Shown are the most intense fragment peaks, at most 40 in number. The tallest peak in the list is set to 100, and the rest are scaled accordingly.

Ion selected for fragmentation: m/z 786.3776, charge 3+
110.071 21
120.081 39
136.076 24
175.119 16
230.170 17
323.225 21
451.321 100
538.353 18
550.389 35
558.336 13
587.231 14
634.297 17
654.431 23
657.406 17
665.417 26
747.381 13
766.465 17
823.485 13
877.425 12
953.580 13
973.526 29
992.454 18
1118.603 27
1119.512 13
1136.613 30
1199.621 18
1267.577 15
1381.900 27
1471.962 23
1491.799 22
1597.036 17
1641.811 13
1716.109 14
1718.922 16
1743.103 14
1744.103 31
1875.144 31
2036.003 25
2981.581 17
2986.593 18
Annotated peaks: 451.321 is y1 +K(+304.21); 550.389 is y2 +V; 665.417 is y3 +D; 766.465 is y4 +T; 823.485 is y5 +G; 1136.613 is y8 +PTD; 1118.603 is y8-H2O; 587.231 is int(PTDGTD); 120.081 is F immonium; 136.076 is Y immonium
Proposed sequence: TGSYIYEEFMPTDGTDVK(+304.21) (prob. 0.90)
Modifications: a TMTpro tag on K18 | Formula: C99[13C]7H158N20[15N]2O36S | Precursor mass error: +0.2 ppm | Matched intensity: 37% | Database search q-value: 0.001 | Precursor neutral mass: 2356.111 Da

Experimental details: The sample was prepared from Rattus norvegicus. The sample: material: hippocampus; time: young adult (8 weeks old at start); tmt mix: ethanol gavage and water gavage rats; fraction: 12. The enzyme used for digestion was trypsin. Spectra were acquired on Q Exactive HF.